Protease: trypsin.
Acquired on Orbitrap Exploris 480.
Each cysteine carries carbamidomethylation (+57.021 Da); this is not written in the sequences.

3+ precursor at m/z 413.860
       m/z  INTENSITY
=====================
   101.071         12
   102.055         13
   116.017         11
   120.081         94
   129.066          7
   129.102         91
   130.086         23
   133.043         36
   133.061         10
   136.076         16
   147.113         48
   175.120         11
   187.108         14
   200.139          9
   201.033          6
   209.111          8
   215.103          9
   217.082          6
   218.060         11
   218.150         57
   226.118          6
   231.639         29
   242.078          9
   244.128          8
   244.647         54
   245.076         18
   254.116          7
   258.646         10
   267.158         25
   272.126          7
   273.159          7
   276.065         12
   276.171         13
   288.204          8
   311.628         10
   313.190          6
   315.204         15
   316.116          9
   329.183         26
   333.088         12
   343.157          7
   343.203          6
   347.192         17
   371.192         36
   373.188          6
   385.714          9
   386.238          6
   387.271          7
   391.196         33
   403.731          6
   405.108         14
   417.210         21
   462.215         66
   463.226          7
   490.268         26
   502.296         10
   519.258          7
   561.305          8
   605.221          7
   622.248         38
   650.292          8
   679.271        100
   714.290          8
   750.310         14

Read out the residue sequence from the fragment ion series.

Neutral mass 1238.558 Da (precursor m/z 413.860, 3+).

y series, read from the C-terminus, starting from water plus a proton (19.018):
y1 147.113: +128.095 = K
y2 218.150: +71.037 = A
y3 347.192: +129.042 = E
y4 462.215: +115.023 = D
y5 622.248: +160.033 = C(+57.02)
y6 679.271: +57.023 = G
y7 750.310: +71.039 = A
The whole peptide (MH+) lies 489.26 above the last y ion, matching unidentified residues

b ions read from the N-terminal end; the starting point is a proton (1.007):
b2 276.171: +275.164 = a gap, perhaps F + K
b3 391.196: +115.025 = D
b4 490.268: +99.072 = V
b5 561.305: +71.037 = A

That gives [gap 275.164]DVAGCDEAK; these steps do not settle the rest.

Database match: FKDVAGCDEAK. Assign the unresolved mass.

The gap of 275.164 is FK, calculated 275.163.
Peptide mass: 1238.560 Da (calculated).

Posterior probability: 99%
Peak assignments:
147.11 y1
218.15 y2
347.19 y3
462.22 y4
622.25 y5
311.63 y5++
679.27 y6
750.31 y7
276.17 b2
391.20 b3
490.27 b4
561.31 b5
129.10 y1-H2O
130.09 y1-NH3
200.14 y2-H2O
329.18 y3-H2O
605.22 y5-NH3
373.19 b3-H2O
101.07 internal-AG-CO
129.07 internal-AG
187.11 internal-DV-CO
215.10 internal-DV
217.08 internal-DE-CO
218.06 internal-GC
244.13 internal-KD
245.08 internal-DE
276.07 internal-CD
316.12 internal-DEA
333.09 internal-GCD
405.11 internal-CDE
102.06 E immonium
120.08 F immonium
133.04 C(cam) immonium